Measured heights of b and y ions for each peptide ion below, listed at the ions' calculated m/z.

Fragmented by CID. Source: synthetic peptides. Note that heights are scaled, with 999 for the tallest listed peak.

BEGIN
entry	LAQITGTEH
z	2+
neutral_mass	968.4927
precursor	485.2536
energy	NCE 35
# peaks
156.0768 [61] (y1) / 185.1284 [172] (b2) / 272.6217 [81] (y5++) / 285.1194 [50] (y2) / 313.1870 [515] (b3) /
386.1670 [91] (y3) / 393.1931 [999] (y7++) / 426.2711 [363] (b4) / 428.7116 [111] (y8++) / 443.1885 [767] (y4) /
527.3188 [323] (b5) / 544.2361 [908] (y5) / 584.3402 [40] (b6) / 657.3203 [797] (y6) / 685.3879 [20] (b7) /
785.3788 [343] (y7) / 814.4305 [50] (b8) / 856.4159 [71] (y8)
END

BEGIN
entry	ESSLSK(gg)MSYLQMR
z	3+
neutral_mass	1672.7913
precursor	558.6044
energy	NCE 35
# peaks
175.1190 [40] (y1) / 217.0819 [30] (b2) / 274.1547 [70] (y4++) / 306.1594 [130] (y2) / 355.6863 [999] (y5++) /
373.6876 [30] (b6++) / 399.2024 [210] (y6++) / 417.1980 [40] (b4) / 434.2180 [430] (y3) / 439.2078 [10] (b7++) /
464.7226 [180] (y7++) / 482.7238 [40] (b8++) / 504.2300 [20] (b5) / 547.3021 [969] (y4) / 564.2555 [10] (b9++) /
585.7916 [220] (y8++) / 620.7975 [70] (b10++) / 629.3076 [210] (y9++) / 684.8268 [20] (b11++) / 685.8496 [50] (y10++) /
710.3654 [539] (y5) / 729.3656 [150] (y11++) / 746.3679 [30] (b6) / 750.3471 [30] (b12++) / 772.8816 [30] (y12++) /
797.3975 [210] (y6) / 877.4084 [20] (b7) / 928.4379 [90] (y7) / 964.4404 [40] (b8)
END

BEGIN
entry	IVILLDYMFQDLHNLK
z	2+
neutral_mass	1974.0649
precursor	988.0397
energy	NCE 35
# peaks
326.2438 [130] (b3) / 374.2398 [140] (y3) / 439.3279 [200] (b4) / 507.7720 [50] (y8++) / 511.2987 [150] (y4) /
552.4119 [80] (b5) / 573.2922 [30] (y9++) / 624.3828 [230] (y5) / 654.8239 [20] (y10++) / 667.4389 [140] (b6) /
712.3373 [90] (y11++) / 739.4097 [270] (y6) / 768.8794 [110] (y12++) / 801.4235 [20] (b13++) / 825.4214 [360] (y13++) /
830.5022 [200] (b7) / 858.4449 [40] (b14++) / 867.4683 [330] (y7) / 881.9634 [519] (y14++) / 914.9869 [110] (b15++) /
931.4977 [90] (y15++) / 961.5427 [290] (b8) / 1014.5367 [629] (y8) / 1108.6111 [260] (b9) / 1145.5771 [500] (y9) /
1236.6697 [60] (b10) / 1308.6405 [629] (y10) / 1351.6967 [220] (b11) / 1423.6675 [999] (y11) / 1464.7808 [80] (b12) /
1536.7516 [270] (y12) / 1601.8396 [290] (b13) / 1649.8356 [60] (y13) / 1715.8826 [130] (b14) / 1828.9666 [150] (b15)
END

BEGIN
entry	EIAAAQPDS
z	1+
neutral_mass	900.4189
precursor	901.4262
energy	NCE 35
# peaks
314.1711 [20] (b3) / 318.1296 [70] (y3) / 385.2082 [60] (b4) / 446.1881 [120] (y4) / 456.2453 [110] (b5) /
517.2253 [40] (y5) / 584.3038 [999] (b6) / 588.2624 [70] (y6) / 659.2995 [130] (y7) / 681.3566 [60] (b7) /
772.3835 [20] (y8) / 796.3835 [260] (b8)
END

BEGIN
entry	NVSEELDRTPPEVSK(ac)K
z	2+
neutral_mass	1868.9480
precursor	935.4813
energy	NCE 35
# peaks
301.1506 [40] (b3) / 317.2183 [80] (y2) / 404.2504 [310] (y3) / 430.1932 [20] (b4) / 472.2276 [30] (b8++) /
503.3188 [260] (y4) / 522.7515 [50] (b9++) / 542.3115 [40] (y9++) / 559.2358 [110] (b5) / 571.2778 [70] (b10++) /
599.8250 [20] (y10++) / 619.8042 [90] (b11++) / 632.3614 [90] (y5) / 656.3670 [60] (y11++) / 672.3199 [120] (b6) /
684.3255 [90] (b12++) / 720.8883 [200] (y12++) / 729.4141 [270] (y6) / 733.8597 [80] (b13++) / 777.3757 [40] (b14++) /
785.4096 [140] (y13++) / 787.3469 [160] (b7) / 826.4669 [999] (y7) / 828.9256 [509] (y14++) / 862.4285 [110] (b15++) /
878.4598 [80] (y15++) / 927.5146 [360] (y8) / 943.4479 [120] (b8) / 1044.4956 [689] (b9) / 1083.6157 [619] (y9) /
1141.5483 [100] (b10) / 1198.6426 [220] (y10) / 1238.6012 [30] (b11) / 1311.7267 [110] (y11) / 1367.6438 [470] (b12) /
1440.7693 [50] (y12) / 1466.7122 [470] (b13) / 1553.7441 [260] (b14) / 1569.8119 [90] (y13) / 1656.8439 [50] (y14) /
1723.8497 [110] (b15)
END

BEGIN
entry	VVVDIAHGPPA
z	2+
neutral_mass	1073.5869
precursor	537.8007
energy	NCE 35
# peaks
187.1077 [100] (y2) / 199.1441 [270] (b2) / 284.1605 [60] (y3) / 298.2125 [80] (b3) / 341.1819 [70] (y4) /
413.2395 [80] (b4) / 438.7323 [340] (y9++) / 444.7505 [150] (b9++) / 478.2408 [110] (y5) / 488.2665 [50] (y10++) /
493.2769 [140] (b10++) / 526.3235 [240] (b5) / 549.2780 [210] (y6) / 597.3607 [50] (b6) / 662.3621 [110] (y7) /
734.4196 [120] (b7) / 777.3890 [300] (y8) / 791.4410 [80] (b8) / 876.4574 [999] (y9) / 888.4938 [180] (b9) /
975.5258 [20] (y10)
END

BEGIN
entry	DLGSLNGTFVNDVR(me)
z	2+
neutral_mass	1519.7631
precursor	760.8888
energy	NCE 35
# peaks
229.1183 [40] (b2) / 286.1397 [70] (b3) / 288.2030 [539] (y2) / 373.1718 [180] (b4) / 403.2299 [130] (y3) /
432.7323 [10] (y7++) / 486.2558 [260] (b5) / 517.2729 [619] (y4) / 518.2645 [120] (y9++) / 574.8066 [180] (y10++) /
600.2988 [200] (b6) / 616.3413 [619] (y5) / 618.3226 [220] (y11++) / 646.8333 [599] (y12++) / 657.3203 [120] (b7) /
703.3754 [110] (y13++) / 763.4097 [20] (y6) / 864.4574 [420] (y7) / 905.4363 [110] (b9) / 921.4789 [869] (y8) /
1004.5048 [210] (b10) / 1035.5217 [999] (y9) / 1118.5476 [30] (b11) / 1148.6058 [190] (y10) / 1233.5746 [230] (b12) /
1235.6378 [40] (y11) / 1292.6593 [60] (y12) / 1332.6431 [90] (b13)
END

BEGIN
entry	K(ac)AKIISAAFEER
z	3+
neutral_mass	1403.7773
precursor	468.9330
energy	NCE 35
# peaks
175.1190 [20] (y1) / 290.6399 [320] (y4++) / 298.7101 [40] (b5++) / 304.1616 [150] (y2) / 326.1585 [220] (y5++) /
342.2262 [40] (b6++) / 361.6770 [100] (y6++) / 370.2449 [10] (b3) / 377.7447 [370] (b7++) / 405.1931 [130] (y7++) /
413.2633 [879] (b8++) / 433.2041 [410] (y3) / 483.3289 [40] (b4) / 486.7975 [230] (b9++) / 551.3188 [90] (b10++) /
580.2725 [999] (y4) / 582.3246 [20] (y10++) / 596.4130 [150] (b5) / 615.8401 [30] (b11++) / 617.8431 [10] (y11++) /
651.3097 [340] (y5) / 683.4450 [100] (b6) / 722.3468 [80] (y6) / 754.4822 [180] (b7) / 809.3788 [70] (y7) /
825.5193 [220] (b8)
END

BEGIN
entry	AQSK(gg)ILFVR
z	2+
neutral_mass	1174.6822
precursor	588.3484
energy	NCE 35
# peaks
175.1190 [140] (y1) / 200.1030 [170] (b2) / 267.6736 [10] (y4++) / 274.1874 [230] (y2) / 287.1350 [50] (b3) /
421.2558 [999] (y3) / 445.2845 [30] (y6++) / 488.8005 [869] (y7++) / 501.2926 [20] (b8++) / 529.2729 [130] (b4) /
534.3398 [619] (y4) / 552.8298 [70] (y8++) / 642.3569 [250] (b5) / 647.4239 [539] (y5) / 755.4410 [599] (b6) /
889.5618 [200] (y6) / 902.5094 [210] (b7) / 976.5938 [819] (y7) / 1001.5778 [400] (b8)
END

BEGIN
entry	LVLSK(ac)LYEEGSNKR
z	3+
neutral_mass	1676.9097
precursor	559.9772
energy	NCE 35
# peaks
213.1598 [110] (b2) / 281.1588 [10] (y5++) / 326.2438 [20] (b3) / 491.7331 [20] (y8++) / 548.2751 [50] (y9++) /
633.3279 [40] (y10++) / 676.8439 [160] (y11++) / 733.3859 [999] (y12++) / 782.9201 [70] (y13++)
END

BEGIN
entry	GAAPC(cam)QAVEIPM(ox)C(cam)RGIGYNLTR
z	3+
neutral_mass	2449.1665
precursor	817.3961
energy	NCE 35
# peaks
727.3556 [928] (y12++) / 755.3505 [143] (b8) / 783.8976 [357] (y13++) / 807.8629 [71] (b15++) / 848.4189 [500] (y14++) /
897.9531 [428] (y15++) / 933.4717 [285] (y16++) / 997.4772 [500] (b10) / 1077.5162 [143] (y18++) / 1126.0426 [999] (y19++)
END

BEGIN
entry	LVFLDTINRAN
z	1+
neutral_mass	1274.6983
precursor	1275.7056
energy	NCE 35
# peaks
473.3122 [20] (b4) / 474.2419 [20] (y4) / 587.3260 [20] (y5) / 688.3737 [999] (y6) / 689.3868 [100] (b6) /
802.4709 [30] (b7) / 803.4006 [50] (y7) / 916.4847 [40] (y8) / 1063.5531 [20] (y9) / 1072.6150 [270] (b9) /
1143.6521 [120] (b10) / 1162.6215 [40] (y10)
END

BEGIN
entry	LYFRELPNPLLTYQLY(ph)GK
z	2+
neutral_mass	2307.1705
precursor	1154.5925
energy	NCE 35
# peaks
447.1639 [250] (y3) / 560.2480 [230] (y4) / 580.3242 [120] (b4) / 678.8873 [20] (b11++) / 688.3066 [40] (y5) /
709.3668 [300] (b5) / 810.9429 [50] (b13++) / 822.4509 [719] (b6) / 851.3699 [340] (y6) / 874.9722 [20] (b14++) /
919.5036 [70] (b7) / 931.5142 [40] (b15++) / 942.9846 [80] (y15++) / 952.4176 [899] (y7) / 1016.5188 [160] (y16++) /
1033.5465 [949] (b8) / 1053.0291 [30] (b16++) / 1065.5016 [390] (y8) / 1081.5398 [60] (b17++) / 1098.0504 [70] (y17++) /
1130.5994 [70] (b9) / 1178.5857 [20] (y9) / 1243.6833 [460] (b10) / 1275.6384 [619] (y10) / 1356.7675 [999] (b11) /
1389.6814 [110] (y11) / 1457.8151 [320] (b12) / 1486.7341 [659] (y12) / 1599.8182 [70] (y13) / 1620.8784 [350] (b13) /
1748.9370 [260] (b14) / 1862.0211 [260] (b15)
END